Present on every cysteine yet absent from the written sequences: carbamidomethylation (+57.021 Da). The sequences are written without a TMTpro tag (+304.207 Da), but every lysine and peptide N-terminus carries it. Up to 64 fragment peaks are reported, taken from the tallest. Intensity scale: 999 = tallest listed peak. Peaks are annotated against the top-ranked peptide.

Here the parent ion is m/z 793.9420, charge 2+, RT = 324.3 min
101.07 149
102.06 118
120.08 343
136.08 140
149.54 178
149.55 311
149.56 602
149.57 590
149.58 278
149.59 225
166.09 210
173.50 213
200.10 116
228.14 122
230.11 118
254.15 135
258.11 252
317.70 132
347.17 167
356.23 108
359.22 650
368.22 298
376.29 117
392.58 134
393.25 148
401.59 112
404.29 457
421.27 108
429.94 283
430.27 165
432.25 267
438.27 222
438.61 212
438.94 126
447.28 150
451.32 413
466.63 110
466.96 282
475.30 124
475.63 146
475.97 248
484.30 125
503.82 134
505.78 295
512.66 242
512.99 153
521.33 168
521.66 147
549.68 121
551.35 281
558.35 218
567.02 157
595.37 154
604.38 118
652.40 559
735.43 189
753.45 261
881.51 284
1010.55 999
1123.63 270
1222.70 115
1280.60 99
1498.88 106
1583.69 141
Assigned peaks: 1010.55 = b6, 652.40 = b3, 404.29 = b1, 120.08 = F immonium, 881.51 = b5, 551.35 = b2, 1123.63 = b7, 753.45 = b4, 166.09 = y1, 735.43 = b4-18, 347.17 = y3-18, 101.07 = Q immonium, 102.06 = E immonium, 376.29 = a1, 1222.70 = b8
Best hit: VFTTQELVQAF
Confidence: high, 99%
Elemental formula: C68[13C]7H116N14[15N]2O21
Calculated monoisotopic mass: 1585.8676 Da
Share of listed intensity explained: 31%
Organism: Mus musculus
Measured neutral mass: 1585.869 Da
Residues whose order the peaks leave open: Q9-A10

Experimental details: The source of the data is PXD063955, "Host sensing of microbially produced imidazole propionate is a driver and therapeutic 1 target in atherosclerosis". The sample is from Mus musculus. Proteolysis: trypsin. Acquired on Orbitrap Fusion with HCD.